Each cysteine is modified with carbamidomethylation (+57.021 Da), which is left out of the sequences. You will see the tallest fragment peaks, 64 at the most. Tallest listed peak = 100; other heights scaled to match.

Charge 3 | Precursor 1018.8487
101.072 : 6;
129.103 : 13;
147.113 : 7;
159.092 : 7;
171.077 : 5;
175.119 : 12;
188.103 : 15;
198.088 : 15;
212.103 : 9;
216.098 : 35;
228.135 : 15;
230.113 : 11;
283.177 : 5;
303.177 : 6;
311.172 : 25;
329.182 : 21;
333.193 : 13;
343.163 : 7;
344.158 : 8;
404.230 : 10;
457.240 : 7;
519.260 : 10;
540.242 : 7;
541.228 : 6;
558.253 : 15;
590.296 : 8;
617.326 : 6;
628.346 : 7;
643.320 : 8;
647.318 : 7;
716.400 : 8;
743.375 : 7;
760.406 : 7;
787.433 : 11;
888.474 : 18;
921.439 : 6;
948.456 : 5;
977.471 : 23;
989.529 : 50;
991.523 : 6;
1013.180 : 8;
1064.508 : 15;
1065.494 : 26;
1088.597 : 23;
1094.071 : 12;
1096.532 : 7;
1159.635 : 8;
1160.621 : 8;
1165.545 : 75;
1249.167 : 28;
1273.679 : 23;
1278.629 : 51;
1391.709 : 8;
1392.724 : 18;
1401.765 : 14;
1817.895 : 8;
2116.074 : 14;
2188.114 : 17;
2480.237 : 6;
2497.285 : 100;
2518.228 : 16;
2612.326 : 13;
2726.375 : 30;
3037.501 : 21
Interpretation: NTINDPNVAGKLDDADKNAVTTAVEEALR - firm
Chemical formula: C127H212N38O49; Monoisotopic mass: 3053.5265 Da; Mass error: -0.7 ppm; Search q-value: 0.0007
Fragment assignments: 175.119 -> y1, 617.326 -> y5, 716.400 -> y6, 787.433 -> y7, 888.474 -> y8, 989.529 -> y9, 1088.597 -> y10, 1159.635 -> y11, 1273.679 -> y12, 1401.765 -> y13, 1817.895 -> y17, 2116.074 -> y20, 1094.071 -> y21(2+), 2497.285 -> y24, 2612.326 -> y25, 2726.375 -> y26, 216.098 -> b2, 329.182 -> b3, 558.253 -> b5, 948.456 -> b18(2+), 198.088 -> b2-H2O, 311.172 -> b3-H2O, 540.242 -> b5-H2O, 541.228 -> b5-NH3, 921.439 -> b9-H2O, 188.103 -> a2, 1013.180 -> precursor-NH3(3+), 212.103 -> int(PN), 228.135 -> int(IN), 343.163 -> int(IND)

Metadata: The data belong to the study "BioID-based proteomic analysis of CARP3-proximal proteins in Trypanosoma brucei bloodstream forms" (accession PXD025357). Organism: Trypanosoma brucei. Recorded for this sample: material: cells; time: bloodstream form. The sample was digested using trypsin. The instrument used was Q Exactive. Peaks come from MaxQuant's processed lists, in which most multiply charged fragments are given as 1+.